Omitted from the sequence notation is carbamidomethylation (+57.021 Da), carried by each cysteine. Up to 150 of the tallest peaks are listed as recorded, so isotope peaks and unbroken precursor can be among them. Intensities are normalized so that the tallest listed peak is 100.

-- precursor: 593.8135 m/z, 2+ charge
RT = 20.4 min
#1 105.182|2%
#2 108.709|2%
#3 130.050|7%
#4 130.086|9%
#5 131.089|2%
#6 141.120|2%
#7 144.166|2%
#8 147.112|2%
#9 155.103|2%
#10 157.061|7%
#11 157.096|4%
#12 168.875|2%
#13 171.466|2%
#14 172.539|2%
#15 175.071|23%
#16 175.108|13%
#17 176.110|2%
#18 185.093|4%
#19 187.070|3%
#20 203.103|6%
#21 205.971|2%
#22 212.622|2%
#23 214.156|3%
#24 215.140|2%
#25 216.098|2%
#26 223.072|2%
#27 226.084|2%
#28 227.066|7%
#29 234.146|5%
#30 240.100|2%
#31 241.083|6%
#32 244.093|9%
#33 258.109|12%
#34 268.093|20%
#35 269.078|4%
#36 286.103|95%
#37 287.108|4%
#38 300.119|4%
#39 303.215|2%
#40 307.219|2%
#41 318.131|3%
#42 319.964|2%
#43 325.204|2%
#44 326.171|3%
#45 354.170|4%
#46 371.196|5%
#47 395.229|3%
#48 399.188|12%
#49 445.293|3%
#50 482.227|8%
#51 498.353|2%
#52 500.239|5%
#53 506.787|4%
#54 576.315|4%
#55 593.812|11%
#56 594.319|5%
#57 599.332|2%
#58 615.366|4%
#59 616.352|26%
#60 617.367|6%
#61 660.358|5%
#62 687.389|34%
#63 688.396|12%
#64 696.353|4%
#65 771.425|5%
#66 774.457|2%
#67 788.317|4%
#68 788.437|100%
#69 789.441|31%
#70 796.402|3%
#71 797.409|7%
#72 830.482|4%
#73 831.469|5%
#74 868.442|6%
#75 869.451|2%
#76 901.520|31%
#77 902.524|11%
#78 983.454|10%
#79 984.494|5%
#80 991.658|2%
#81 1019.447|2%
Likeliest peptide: (ac)-DQITAGNAARK
Chance of being right: 0.99
Other possibilities: nothing close
Formula: C48H83N17O18 | Theoretical neutral mass: 1185.6102 Da | Mass error: +1.9 ppm | Matched intensity: 67% | Backbone bonds with an ion: 7 of 10 | Order not shown by the fragments: D1-Q2, G6-N7
Ion assignments:
788.437 → y8
286.103 → b2
687.389 → y7
901.520 → y9
789.441 → y8+i
616.352 → y6
268.093 → b2-H2O
258.109 → a2
688.396 → y7+i
399.188 → b3
593.812 → prec^2
902.524 → y9+i
130.086 → y1-NH3
482.227 → b4-H2O
130.050 → a1
594.319 → prec^2+i
500.239 → b4
371.196 → a3
287.108 → b2+i
269.078 → b2-NH3
445.293 → y4
147.112 → y1
303.215 → y2
599.332 → y6-NH3
131.089 → y1-NH3+i
215.140 → int IT

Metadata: Organism of origin: Homo sapiens. The proteins had been digested by trypsin. Fragmentation mode: HCD.